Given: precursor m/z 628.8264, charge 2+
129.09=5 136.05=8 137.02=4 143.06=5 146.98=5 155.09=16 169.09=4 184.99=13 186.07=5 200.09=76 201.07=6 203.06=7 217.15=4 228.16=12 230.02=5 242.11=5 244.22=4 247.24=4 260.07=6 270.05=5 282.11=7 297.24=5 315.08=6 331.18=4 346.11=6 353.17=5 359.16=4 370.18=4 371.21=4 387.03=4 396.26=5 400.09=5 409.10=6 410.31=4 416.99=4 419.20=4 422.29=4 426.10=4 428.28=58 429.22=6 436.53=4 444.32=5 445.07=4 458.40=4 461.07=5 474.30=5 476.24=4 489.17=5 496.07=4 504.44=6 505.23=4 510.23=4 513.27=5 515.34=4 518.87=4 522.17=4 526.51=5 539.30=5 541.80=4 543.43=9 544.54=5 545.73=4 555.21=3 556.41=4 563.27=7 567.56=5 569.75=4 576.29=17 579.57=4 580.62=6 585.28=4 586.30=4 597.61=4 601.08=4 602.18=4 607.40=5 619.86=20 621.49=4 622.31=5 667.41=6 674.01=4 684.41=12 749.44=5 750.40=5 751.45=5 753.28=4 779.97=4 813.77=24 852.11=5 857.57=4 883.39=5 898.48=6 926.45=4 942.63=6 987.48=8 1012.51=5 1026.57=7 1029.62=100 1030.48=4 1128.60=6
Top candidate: [Carbamidomethyl]-AVSEEQQPALK (70%)
Observed mass: 1255.638 Da
Annotated peaks: a2 (200.09), b2 (228.16), y2 (260.07), b3-H2O (297.24), b3 (315.08), y3 (331.18), y4 (428.28), y4 M+1 (429.22), b4 (444.32), b5-H2O (555.21), precursor-H2O++ (619.86), y6-NH3 (667.41), y6 (684.41), y7 (813.77), b8 (926.45), y9 (1029.62), y9 M+1 (1030.48), y10 (1128.60)

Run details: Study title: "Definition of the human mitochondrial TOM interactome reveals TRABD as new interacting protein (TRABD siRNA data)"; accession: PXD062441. Species sampled: Homo sapiens. The study maps the human mitochondrial TOM complex interactome and identifies TRABD as a new interactor. In this dataset, HEK293 cells were treated with TRABD siRNA or non-targeting siRNA, SILAC labelled, and lysates were mixed to measure the effect of TRABD knockdown on the cellular proteome, in four biological replicates with a label switch. Experimental condition: strain: HEK293 Flp-In T-REx; material: whole cell lysate; medium: SILAC DMEM high glucose with 10% dialyzed FBS; time: 72 h after siRNA transfection; silac mix: TRABD siRNA versus non-targeting siRNA. Protein digestion was performed with trypsin. Instrument used: Orbitrap Ascend. Fragmentation used: HCD. MS2 resolution: low (0.5 m/z tolerance).